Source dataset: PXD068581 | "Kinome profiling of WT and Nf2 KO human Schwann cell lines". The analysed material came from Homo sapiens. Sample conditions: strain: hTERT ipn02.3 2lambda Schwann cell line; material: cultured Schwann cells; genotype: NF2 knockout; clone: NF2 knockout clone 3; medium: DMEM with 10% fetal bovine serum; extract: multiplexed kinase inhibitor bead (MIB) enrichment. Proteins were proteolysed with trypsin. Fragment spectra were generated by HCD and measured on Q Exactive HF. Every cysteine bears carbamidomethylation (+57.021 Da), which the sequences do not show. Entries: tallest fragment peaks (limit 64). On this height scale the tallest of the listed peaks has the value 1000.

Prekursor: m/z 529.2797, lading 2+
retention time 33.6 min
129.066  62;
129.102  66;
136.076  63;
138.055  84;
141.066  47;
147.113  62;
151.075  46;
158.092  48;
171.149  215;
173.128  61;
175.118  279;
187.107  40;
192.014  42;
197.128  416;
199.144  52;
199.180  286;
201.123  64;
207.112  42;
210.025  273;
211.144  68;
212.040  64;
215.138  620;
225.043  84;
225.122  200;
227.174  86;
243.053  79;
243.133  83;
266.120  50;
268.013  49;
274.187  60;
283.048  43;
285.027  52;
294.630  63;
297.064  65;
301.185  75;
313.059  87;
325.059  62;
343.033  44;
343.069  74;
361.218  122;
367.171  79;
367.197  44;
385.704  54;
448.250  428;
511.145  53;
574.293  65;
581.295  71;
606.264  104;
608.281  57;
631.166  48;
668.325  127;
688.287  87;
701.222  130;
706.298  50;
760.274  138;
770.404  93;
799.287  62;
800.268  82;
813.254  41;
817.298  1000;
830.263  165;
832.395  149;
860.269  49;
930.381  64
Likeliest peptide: SSLPTAEAPGK
Posterior probability: 25%
Could also be: SKQHQSSVR as its M+1 isotope (prob. 5%)
Another sequence also explains some of the peaks.
Ions assigned (best match):
147.11,y1
301.19,y3
770.40,y8
385.70,y8^2+
129.10,y1-H2O
187.11,y2-NH3
367.20,b4-H2O
668.33,b7-H2O